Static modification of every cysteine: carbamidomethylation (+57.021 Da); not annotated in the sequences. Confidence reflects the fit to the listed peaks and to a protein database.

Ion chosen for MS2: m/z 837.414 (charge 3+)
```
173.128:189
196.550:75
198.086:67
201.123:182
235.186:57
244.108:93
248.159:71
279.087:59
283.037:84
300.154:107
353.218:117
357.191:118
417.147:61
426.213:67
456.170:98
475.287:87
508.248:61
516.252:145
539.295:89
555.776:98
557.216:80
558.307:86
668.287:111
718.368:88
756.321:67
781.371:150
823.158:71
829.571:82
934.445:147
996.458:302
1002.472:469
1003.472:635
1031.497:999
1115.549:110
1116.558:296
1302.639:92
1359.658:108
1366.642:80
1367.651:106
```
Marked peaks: y9 at 1031.497, b9 at 996.458, b7 at 781.371, y8 at 934.445, y9++ at 516.252, b6 at 668.287, LAD internal at 300.154, b13 M+1 at 1367.651, y6 at 718.368, y4 at 475.287, b13 at 1366.642, PSEQD internal at 557.216
Top candidate: DPQPTELSQLADALPSEQDTQVK
Posterior probability: 90%
Explained intensity: 40%; Bond coverage: 8 of 22; Stretches of unproven order: D1-E6, S8-Q9, L10-A13, S16-E17, Q18-D19, T20-K23

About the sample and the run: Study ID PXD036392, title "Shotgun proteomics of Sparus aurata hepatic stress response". The sample was prepared from Sparus aurata. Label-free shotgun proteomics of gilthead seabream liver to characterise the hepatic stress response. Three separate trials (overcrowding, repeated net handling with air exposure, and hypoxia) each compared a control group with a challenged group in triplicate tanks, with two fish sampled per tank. The sample: material: liver; trial: overcrowding; time: 54 days. Protein digestion was performed with trypsin. Instrument: Q Exactive.